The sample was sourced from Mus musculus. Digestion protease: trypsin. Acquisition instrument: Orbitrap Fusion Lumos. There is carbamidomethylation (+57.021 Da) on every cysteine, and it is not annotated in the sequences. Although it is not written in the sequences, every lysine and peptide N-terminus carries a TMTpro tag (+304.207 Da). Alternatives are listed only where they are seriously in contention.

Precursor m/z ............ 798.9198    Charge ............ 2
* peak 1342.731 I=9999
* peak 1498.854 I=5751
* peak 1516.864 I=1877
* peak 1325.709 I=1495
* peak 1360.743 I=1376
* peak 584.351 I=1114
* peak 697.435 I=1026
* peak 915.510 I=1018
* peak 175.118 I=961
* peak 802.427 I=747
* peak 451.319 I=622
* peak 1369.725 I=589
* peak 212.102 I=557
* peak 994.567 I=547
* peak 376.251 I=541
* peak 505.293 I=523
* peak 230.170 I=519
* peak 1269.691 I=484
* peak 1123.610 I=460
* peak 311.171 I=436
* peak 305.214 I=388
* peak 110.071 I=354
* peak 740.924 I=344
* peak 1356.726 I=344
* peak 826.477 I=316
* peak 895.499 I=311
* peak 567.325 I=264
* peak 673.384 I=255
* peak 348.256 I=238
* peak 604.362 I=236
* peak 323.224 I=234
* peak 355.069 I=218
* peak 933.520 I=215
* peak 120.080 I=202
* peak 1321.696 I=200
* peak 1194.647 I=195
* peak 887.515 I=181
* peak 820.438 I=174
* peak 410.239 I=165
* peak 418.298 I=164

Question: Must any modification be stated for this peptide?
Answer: Yes. To report: phosphorylation on S4.

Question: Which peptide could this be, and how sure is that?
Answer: AEVS[Phospho]ELPNVVR, firm, 99%

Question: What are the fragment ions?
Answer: y1 = 175.118 | tag ion = 305.214 | internal PNV = 311.171 | a1 = 348.256 | b1 = 376.251 | internal PNVV = 410.239 | b2 = 505.293 | y5-NH3 = 567.325 | y5 = 584.351 | b3 = 604.362 | b4-H3PO4 = 673.384 | y6 = 697.435 | b5-H3PO4 = 802.427 | y7 = 826.477 | y8-H3PO4 = 895.499 | b6-H3PO4 = 915.510 | y9-H3PO4 = 994.567 | y10-H3PO4 = 1123.610